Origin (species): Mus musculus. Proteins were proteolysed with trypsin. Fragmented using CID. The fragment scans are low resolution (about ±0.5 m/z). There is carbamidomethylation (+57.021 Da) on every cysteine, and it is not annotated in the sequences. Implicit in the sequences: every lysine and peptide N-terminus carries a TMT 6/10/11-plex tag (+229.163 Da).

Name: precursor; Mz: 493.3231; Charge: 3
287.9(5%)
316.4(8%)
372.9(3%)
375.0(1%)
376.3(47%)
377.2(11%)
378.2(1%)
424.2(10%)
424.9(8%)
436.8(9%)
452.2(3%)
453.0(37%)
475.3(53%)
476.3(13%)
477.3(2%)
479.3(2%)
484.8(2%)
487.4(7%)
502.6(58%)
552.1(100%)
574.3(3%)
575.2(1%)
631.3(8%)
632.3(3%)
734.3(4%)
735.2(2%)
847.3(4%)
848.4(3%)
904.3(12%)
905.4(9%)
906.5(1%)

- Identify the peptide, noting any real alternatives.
  FIPFIGVVK
Probability correct: 0.99

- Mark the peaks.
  {"287.9": "y_3++", "316.4": "y_4++", "372.9": "y_5++", "376.3": "y_1", "424.2": "b_5++", "453.0": "b_6++", "475.3": "y_2", "476.3": "y_2 M+1", "487.4": "parent-H2O+++", "502.6": "b_7++", "552.1": "b_8++", "574.3": "y_3", "631.3": "y_4", "632.3": "y_4 M+1", "734.3": "b_4", "735.2": "b_4 M+1", "847.3": "b_5", "848.4": "b_5 M+1", "904.3": "b_6", "905.4": "b_6 M+1"}